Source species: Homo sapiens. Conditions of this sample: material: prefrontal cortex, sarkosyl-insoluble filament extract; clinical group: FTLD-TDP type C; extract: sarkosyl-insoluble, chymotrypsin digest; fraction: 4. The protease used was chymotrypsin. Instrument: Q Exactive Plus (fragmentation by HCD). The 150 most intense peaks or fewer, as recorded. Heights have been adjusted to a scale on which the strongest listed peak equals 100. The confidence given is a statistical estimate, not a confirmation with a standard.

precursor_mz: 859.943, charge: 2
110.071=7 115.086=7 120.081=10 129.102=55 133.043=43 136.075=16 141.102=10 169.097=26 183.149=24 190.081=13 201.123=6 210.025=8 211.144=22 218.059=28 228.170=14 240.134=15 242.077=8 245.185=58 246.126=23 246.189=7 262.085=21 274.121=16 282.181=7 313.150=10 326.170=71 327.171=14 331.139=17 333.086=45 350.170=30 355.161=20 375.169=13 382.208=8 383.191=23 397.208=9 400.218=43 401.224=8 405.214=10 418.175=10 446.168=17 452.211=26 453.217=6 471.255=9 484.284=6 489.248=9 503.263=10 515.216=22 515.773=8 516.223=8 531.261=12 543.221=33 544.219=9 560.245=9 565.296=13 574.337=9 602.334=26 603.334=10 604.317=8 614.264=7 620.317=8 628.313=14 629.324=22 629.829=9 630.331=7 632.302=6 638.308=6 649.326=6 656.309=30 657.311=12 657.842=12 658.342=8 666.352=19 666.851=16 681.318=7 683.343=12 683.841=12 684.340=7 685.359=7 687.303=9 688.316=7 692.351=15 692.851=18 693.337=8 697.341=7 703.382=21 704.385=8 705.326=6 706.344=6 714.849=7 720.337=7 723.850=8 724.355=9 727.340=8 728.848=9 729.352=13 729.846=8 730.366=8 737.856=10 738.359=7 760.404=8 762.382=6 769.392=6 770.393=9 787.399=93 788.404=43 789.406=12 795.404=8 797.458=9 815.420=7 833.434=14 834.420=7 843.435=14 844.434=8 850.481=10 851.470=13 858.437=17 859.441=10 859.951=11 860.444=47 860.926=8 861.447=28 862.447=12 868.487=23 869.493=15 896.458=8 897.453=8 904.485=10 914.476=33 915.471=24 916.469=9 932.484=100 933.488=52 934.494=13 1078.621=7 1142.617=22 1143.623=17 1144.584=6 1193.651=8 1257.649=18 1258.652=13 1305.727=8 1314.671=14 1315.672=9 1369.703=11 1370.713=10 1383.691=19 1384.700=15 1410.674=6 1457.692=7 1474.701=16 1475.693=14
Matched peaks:
  932.484 b9
  787.399 y7
  326.170 int. PLD
  245.185 y2
  933.488 b9 iso1
  333.086 int. DGC(cam)
  133.043 C(cam) immonium
  788.404 y7 iso1
  543.221 int. PLDGC(cam)
  914.476 b9-H2O
  656.309 int. PLDGC(cam)I
  602.334 b5
  915.471 b9-H2O iso1
  868.487 b9-CH4SO
  383.191 int. PLDG
  629.324 b12^2
  1142.617 b11
  211.144 b2-NH3
  703.382 b6
  1257.649 b12
  1143.623 b11 iso1
  446.168 int. LDGC(cam)
  1474.701 b14
  869.493 b9-CH4SO iso1
  843.435 b8-H2O
  228.170 b2
  1475.693 b14 iso1
  327.171 int. PLD iso1
  1314.671 b13
  375.169 int. NM(ox)I
  934.494 b9 iso2
  1258.652 b12 iso1
  729.352 b14-NH3^2
  789.406 y7 iso2
  657.311 int. PLDGC(cam)I iso1
  657.842 b13^2
  737.856 b14^2
  603.334 b5 iso1
  904.485 a9
  405.214 y3
  503.263 int. KNM(ox)I
  629.829 b12^2 iso1
  397.208 int. APLD
  1315.672 b13 iso1
  916.469 b9-H2O iso2
  489.248 b4
  728.848 b14-H2O^2
  574.337 a5
  1193.651 b12-CH4SO
  704.385 b6 iso1
  658.342 b13^2 iso1
  844.434 b8-H2O iso1
  620.317 b12-H2O^2
  760.404 b7
  246.189 y2 iso1
  630.331 b12^2 iso2
  738.359 b14^2 iso1
  1457.692 b14-NH3
  1078.621 b11-CH4SO
  282.181 int. APL
  685.359 b6-H2O
  649.326 b13-NH3^2
  769.392 y7-H2O
Peptide: VKNM(ox)ITGTAPLDGC(cam)IL, secure
Modified residues: oxidation on M4 and carbamidomethylation on C14
Formula: C73H127N19O24S2
Share of listed intensity explained: 53%
Backbone bonds with an ion: 10 of 15
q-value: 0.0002
Organism: Homo sapiens
Order not fixed by the main ion series: V1-K2, N3-M4, T8-A9, P10-L11